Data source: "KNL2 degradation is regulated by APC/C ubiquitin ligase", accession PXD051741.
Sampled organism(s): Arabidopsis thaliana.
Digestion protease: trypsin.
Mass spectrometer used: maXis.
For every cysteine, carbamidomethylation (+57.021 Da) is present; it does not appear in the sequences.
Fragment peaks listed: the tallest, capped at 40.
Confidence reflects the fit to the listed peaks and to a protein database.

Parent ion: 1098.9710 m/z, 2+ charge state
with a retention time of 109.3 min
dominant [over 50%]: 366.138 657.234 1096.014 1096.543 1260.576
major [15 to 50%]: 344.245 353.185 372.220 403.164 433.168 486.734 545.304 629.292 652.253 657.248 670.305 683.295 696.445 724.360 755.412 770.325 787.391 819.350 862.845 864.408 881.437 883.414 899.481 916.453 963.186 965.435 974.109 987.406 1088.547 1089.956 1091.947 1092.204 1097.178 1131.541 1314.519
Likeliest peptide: DYTANEGWETFLSYEDTR 90%
Monoisotopic mass: 2195.9284 Da | Cleavages seen: 5 of 17 | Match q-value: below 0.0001 | Neutral mass: 2195.927 Da | Residues whose order the peaks leave open: D1-W8, T10-F11, Y14-R18
Interpreted peaks:
b4-H2O 433.168
y5 683.295
y6 770.325
y7 883.414
parent-H2O++ 1089.956
y9 1131.541
y10 1260.576
b11 1314.519